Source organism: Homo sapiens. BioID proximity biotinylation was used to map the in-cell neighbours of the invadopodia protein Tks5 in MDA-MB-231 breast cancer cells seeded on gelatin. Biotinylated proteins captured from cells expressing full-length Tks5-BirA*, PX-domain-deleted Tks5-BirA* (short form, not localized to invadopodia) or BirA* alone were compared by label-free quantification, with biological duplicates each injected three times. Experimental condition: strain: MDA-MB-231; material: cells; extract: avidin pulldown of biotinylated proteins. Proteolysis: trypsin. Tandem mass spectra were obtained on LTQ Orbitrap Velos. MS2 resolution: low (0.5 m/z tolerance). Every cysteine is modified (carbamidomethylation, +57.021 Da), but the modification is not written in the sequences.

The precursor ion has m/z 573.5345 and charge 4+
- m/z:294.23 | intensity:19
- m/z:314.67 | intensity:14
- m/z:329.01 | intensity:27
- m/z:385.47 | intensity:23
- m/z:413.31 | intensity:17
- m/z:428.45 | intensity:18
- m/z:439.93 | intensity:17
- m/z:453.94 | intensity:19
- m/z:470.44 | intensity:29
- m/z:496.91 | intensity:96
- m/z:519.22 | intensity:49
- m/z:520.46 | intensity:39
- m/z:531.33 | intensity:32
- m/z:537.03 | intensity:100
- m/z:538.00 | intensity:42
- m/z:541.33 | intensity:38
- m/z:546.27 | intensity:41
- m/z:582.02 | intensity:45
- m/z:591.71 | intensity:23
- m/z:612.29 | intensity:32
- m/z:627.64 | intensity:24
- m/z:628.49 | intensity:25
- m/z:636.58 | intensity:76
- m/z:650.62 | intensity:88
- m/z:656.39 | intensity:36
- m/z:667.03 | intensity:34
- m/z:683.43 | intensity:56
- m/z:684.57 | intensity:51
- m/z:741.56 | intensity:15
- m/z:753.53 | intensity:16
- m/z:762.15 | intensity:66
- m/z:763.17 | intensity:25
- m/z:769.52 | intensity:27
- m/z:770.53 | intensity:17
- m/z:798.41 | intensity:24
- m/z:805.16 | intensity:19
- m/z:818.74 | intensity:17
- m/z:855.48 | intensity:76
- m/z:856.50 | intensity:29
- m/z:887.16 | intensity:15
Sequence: RHPQHLHQQHHGDAAQHTR
Chance of being right: 0.99
Alternative assignments: nothing close
Mass error: +0.5 ppm
Bonds covered: 13 of 18
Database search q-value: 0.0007
Protein match: Dual E2 ubiquitin-conjugating enzyme/E3 ubiquitin-protein ligase BIRC6 (BIRC6, Q9NR09)
Protein's organism: Homo sapiens
Residues the ladder does not order: R1-H2, P3-Q4, H17-R19
Annotated peaks: 294.23: b2, 329.01: b5++, 385.47: b6++, 413.31: y3, 428.45: y8++, 453.94: b7++, 496.91: y9++, 519.22: b4, 537.03: b13+++, 541.33: y4, 546.27: y14+++, 582.02: b9++, 591.71: y15+++, 612.29: y5, 650.62: b10++, 656.39: b5, 683.43: y6, 762.15: y13++, 769.52: b6, 770.53: b6 isotope, 798.41: y7, 805.16: b13++, 818.74: y14++, 855.48: y8, 856.50: y8 isotope, 887.16: y15++